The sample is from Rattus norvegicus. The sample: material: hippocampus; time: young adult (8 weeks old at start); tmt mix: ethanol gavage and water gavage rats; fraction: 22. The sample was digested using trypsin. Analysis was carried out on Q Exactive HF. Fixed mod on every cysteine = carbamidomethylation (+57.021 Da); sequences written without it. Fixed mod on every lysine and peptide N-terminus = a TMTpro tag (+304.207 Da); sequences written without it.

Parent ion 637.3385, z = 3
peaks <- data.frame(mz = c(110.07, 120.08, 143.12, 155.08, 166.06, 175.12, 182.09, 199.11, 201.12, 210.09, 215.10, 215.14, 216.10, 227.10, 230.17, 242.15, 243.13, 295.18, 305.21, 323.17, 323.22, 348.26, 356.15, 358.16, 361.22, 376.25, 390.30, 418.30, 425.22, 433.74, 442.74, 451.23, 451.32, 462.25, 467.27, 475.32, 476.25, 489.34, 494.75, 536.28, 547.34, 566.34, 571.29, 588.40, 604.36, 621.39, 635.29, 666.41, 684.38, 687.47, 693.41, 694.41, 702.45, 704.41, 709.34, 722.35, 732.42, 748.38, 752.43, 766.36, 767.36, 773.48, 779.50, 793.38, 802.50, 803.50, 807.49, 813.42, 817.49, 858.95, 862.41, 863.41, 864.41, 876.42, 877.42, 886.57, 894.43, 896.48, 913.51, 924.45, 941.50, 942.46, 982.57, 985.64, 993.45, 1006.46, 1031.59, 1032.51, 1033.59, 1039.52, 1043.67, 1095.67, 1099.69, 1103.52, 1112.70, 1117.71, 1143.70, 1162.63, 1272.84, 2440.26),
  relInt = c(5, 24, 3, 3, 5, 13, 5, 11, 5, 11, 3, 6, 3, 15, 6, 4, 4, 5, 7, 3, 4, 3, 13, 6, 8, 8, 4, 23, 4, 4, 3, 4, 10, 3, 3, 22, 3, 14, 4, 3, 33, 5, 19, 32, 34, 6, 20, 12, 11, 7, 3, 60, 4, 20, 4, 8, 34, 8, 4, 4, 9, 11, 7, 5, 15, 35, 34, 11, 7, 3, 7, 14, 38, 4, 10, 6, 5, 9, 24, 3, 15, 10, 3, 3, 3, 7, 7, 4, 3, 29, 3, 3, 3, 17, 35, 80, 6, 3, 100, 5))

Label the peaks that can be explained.
* 120.08 = F immonium
* 175.12 = y1
* 305.21 = cleaved tag
* 356.15 = int. PEE
* 390.30 = a1
* 418.30 = b1
* 547.34 = b2
* 571.29 = y5-64
* 635.29 = y5
* 666.41 = a3
* 684.38 = y6-64
* 694.41 = b3
* 748.38 = y6
* 779.50 = a4
* 807.49 = b4
* 813.42 = y7-64
* 877.42 = y7
* 942.46 = y8-64
* 1006.46 = y8
* 1033.59 = b6
* 1039.52 = y9-64
* 1103.52 = y9
* 1162.63 = b7

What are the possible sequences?
1. LEFLPEEIGQM[+15.9949]QR (prob. 99%)
Likely also present: GLLNAIVIR (2+, m/z 636.92): b2 475.32, b3 588.40, b4 702.45, b5 773.48, b6 886.57, b7 985.64